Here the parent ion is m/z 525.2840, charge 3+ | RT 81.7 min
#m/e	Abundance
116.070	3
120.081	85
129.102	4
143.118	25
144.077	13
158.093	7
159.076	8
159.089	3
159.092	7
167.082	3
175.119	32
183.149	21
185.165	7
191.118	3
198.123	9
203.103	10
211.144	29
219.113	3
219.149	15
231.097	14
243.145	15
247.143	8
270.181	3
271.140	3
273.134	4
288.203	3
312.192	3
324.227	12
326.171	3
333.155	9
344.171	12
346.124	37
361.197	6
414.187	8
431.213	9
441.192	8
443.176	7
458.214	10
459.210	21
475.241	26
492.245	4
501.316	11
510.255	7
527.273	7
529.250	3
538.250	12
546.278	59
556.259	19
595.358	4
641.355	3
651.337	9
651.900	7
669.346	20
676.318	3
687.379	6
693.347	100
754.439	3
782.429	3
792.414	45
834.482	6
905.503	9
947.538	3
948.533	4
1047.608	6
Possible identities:
* TEDLPLIVFANWR (prob. 99%)
Monoisotopic mass: 1572.8300 Da | Mass error: +0.1 ppm | Share of listed intensity explained: 77% | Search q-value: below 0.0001 | Measured neutral mass: 1572.830 Da | Order not fixed by the main ion series: T1-E2
Identified fragments: 175.12 [y1], 361.20 [y2], 475.24 [y3], 546.28 [y4], 693.35 [y5], 792.41 [y6], 905.50 [y7], 231.10 [b2], 346.12 [b3], 459.21 [b4], 556.26 [b5], 669.35 [b6], 782.43 [b7], 158.09 [y1-17], 344.17 [y2-17], 458.21 [y3-17], 529.25 [y4-17], 676.32 [y5-17], 538.25 [b5-18], 651.34 [b6-18], 203.10 [a2], 431.21 [a4], 754.44 [a7], 183.15 [internal LP-28], 191.12 [internal FA-28], 211.14 [internal LP], 219.11 [internal FA], 219.15 [internal VF-28], 247.14 [internal VF], 324.23 [internal LPL], 326.17 [internal DLP], 333.16 [internal FAN], 120.08 [Imm-F], 159.09 [Imm-W]

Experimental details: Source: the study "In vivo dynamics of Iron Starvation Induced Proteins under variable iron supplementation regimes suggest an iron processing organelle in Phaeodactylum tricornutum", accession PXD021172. The sample was obtained from Phaeodactylum tricornutum. Protein cleavage by trypsin. For these measurements the instrument was Q Exactive Plus.